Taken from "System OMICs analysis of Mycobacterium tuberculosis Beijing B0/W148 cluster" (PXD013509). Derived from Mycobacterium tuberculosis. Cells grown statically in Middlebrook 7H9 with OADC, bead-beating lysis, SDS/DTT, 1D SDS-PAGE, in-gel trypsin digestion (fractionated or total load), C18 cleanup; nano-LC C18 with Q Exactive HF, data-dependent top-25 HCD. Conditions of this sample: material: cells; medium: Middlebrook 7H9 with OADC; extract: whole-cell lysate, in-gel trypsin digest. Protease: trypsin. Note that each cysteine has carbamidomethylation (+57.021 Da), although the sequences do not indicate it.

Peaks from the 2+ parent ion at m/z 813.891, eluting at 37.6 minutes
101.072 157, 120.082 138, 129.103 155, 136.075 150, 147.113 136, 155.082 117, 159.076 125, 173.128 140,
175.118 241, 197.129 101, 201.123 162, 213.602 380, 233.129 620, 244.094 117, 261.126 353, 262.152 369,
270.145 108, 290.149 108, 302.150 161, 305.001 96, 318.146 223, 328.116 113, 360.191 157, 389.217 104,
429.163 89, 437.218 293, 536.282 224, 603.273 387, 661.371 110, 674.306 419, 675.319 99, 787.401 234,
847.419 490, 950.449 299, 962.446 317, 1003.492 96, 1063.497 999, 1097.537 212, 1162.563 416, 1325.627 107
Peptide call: FGPYVTDGETNASLR
Estimated probability: 0.99
Modifications: none | Formula: C71H107N19O25 | Share of listed intensity explained: 34%
Interpreted peaks: 120.082 immonium F, 136.075 immonium Y, 175.118 y1, 302.150 b3, 360.191 PYV internal, 847.419 y8, 962.446 y9, 1063.497 y10, 1162.563 y11, 1325.627 y12